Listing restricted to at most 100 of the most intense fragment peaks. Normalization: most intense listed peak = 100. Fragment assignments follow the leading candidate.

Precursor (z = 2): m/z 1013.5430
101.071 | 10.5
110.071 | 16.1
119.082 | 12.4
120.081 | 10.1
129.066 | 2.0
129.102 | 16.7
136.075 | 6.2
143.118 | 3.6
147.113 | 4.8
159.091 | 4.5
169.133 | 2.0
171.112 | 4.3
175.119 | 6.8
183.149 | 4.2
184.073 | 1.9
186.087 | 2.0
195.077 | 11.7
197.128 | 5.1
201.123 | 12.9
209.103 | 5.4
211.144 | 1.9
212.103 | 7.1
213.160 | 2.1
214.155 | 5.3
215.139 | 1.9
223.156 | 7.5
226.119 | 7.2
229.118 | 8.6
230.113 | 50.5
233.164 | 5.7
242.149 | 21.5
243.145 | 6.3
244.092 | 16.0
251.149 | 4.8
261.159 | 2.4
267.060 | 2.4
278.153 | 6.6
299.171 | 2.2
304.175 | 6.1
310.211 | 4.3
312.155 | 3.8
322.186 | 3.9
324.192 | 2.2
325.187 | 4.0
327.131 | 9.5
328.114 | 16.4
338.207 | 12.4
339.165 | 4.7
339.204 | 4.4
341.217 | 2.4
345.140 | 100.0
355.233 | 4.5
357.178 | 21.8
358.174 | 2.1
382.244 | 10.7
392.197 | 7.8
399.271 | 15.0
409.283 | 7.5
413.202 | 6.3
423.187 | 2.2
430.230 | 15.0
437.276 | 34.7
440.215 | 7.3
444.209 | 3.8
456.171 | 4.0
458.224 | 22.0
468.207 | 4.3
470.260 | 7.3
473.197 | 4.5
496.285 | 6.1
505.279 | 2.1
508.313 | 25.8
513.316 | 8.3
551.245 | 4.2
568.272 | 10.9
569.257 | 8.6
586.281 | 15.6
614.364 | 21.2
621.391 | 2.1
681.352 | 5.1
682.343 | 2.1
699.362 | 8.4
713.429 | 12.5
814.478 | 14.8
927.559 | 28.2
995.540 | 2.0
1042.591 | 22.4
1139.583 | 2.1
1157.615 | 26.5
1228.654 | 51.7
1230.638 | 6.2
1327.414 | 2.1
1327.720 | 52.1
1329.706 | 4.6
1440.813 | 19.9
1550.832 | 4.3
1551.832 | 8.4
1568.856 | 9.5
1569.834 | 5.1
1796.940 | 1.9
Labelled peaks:
ion	m/z
Imm-Q	101.071
int. VA-CO	143.118
int. VA	171.112
int. PL-CO	183.149
int. LT-H2O	197.128
int. TV	201.123
int. PL	211.144
b2-H2O	212.103
int. IV	213.160
int. IQ-CO	214.155
int. LT	215.139
int. DI	229.118
b2	230.113
int. IQ	242.149
int. QD	244.092
int. NPL	325.187
b3-H2O	327.131
b3-NH3	328.114
int. QIV	341.217
b3	345.140
int. IQI	355.233
int. QDI	357.178
y3-NH3	382.244
y3	399.271
a4	430.230
b4-H2O	440.215
b4	458.224
int. DIQI	470.260
y4-NH3	496.285
y4	513.316
b5-H2O	568.272
b5-NH3	569.257
b5	586.281
y5	614.364
b6-H2O	681.352
b6-NH3	682.343
b6	699.362
y6	713.429
y7	814.478
y8	927.559
y9	1042.591
y10	1157.615
y11	1228.654
y12	1327.720
y13	1440.813
y14-H2O	1550.832
y14-NH3	1551.832
y14	1568.856
Possible identities:
#1 TQDIQIVADDLTVTNPLR(me) - 0.35
#2 none of these - 0.65
Neutral mass: 2025.071 Da

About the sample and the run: The origin of the sample is Neurospora crassa. Conditions of this sample: strain: FGSC 2489; genotype: wild type; medium: Vogel's salts, pre-grown on 2% sucrose; treatment: glucomannodextrins; dose: 2 mM; time: 2 minute. For digestion, trypsin was used. Recorded on Q Exactive.